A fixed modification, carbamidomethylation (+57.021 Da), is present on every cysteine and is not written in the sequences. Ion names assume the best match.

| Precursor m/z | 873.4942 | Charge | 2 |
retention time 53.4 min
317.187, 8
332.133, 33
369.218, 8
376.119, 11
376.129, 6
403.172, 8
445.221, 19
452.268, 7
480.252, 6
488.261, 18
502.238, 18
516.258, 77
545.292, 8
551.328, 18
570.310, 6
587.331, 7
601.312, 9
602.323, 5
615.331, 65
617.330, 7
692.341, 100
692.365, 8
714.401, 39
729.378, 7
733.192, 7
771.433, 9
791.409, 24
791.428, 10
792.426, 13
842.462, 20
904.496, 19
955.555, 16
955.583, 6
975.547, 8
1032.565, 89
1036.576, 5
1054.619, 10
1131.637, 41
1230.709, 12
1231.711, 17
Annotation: 488.26 = y9++ | 615.33 = b6 | 692.37 = y6 | 714.40 = b7 | 771.43 = b8 | 791.43 = y7 | 842.46 = b9 | 904.50 = y8 | 955.56 = b10 | 975.55 = y9 | 1032.57 = y10 | 1036.58 = b11-H2O | 1054.62 = b11 | 1131.64 = y11 | 1230.71 = y12 | 1231.71 = y12 isotope
Proposed peptides: {"LAM[+15.9949]LAVVGALVPDYLGK": "90%"}
Modifications: oxidation on M3
Chemical formula: C81H136N18O22S
Theoretical neutral mass: 1744.9797 Da
Mass error: -3.4 ppm
Explained intensity: 48%
Cleavages seen: 7 of 16
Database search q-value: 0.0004
Measured neutral mass: 1744.974 Da

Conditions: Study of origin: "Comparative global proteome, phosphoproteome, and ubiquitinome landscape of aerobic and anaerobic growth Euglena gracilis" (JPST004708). Organism(s): Euglena gracilis. Experimental condition: strain: NIES-48; material: cells; treatment: aerobic; medium: nitrogen-free modified Cramer-Myers medium pH 3.5; extract: K-epsilon-GG ubiquitin remnant peptide enrichment; method: timsTOF HT, 60 min gradient, DDA. Digest: trypsin.